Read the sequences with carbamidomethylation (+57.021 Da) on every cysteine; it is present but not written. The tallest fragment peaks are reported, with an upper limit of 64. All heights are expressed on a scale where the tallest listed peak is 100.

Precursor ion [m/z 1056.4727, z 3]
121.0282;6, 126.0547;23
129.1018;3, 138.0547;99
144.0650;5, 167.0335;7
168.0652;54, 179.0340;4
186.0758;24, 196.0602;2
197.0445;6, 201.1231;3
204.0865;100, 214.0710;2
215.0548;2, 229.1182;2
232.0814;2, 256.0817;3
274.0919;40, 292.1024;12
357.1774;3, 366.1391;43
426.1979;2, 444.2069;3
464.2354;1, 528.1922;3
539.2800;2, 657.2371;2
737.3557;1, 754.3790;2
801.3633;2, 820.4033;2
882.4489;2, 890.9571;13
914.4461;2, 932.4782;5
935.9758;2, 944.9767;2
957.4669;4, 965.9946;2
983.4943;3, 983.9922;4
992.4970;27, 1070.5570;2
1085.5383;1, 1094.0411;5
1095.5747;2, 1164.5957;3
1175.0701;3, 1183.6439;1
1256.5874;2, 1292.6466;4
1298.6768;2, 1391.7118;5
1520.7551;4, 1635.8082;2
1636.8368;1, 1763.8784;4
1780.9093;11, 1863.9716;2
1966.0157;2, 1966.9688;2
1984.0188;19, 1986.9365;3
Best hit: DLQSLEDILHQVEN[Glycan:HexNAc3Hex3NeuAc1]K, 90%
Chemical formula: C129H211N25O66 | Monoisotopic mass: 3166.3923 Da | Explained intensity: 79% | Bonds covered: 11 of 14 | From protein: Fibrinogen gamma chain (FGG, P02679) | Observed mass: 3166.396 Da | Residues the ladder does not order: D1-L2, L5-E6, N14-K15
Peak labels: 754.3790 [y6], 1095.5747 [y9], 229.1182 [b2], 357.1774 [b3], 444.2069 [b4], 801.3633 [b7], 914.4461 [b8], 1164.5957 [b10], 1292.6466 [b11], 1391.7118 [b12], 1520.7551 [b13], 129.1018 [y1-H2O], 737.3557 [y6-NH3], 426.1979 [b4-H2O], 539.2800 [b5-H2O], 201.1231 [a2], 138.0547 [ox HexNAc fragment], 144.0650 [ox HexNAc fragment], 168.0652 [ox HexNAc-2H2O], 186.0758 [ox HexNAc-H2O], 204.0865 [ox HexNAc], 274.0919 [ox NeuAc-H2O], 292.1024 [ox NeuAc], 366.1391 [ox HexHexNAc], 528.1922 [ox Hex2HexNAc], 657.2371 [ox HexHexNAcNeuAc], 890.9571 [Y0++], 992.4970 [Y1++], 1094.0411 [Y2++], 1175.0701 [Y3++], 1780.9093 [Y0]

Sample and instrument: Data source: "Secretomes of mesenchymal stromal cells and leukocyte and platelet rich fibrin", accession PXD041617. The sample is from Homo sapiens. Experimental condition: material: L-PRF conditioned medium; extract: conditioned medium, 3 kDa ultrafiltration. Peptides were generated by digestion with trypsin. The peptide ions were fragmented by HCD; the mass spectrometer was LTQ Orbitrap Elite.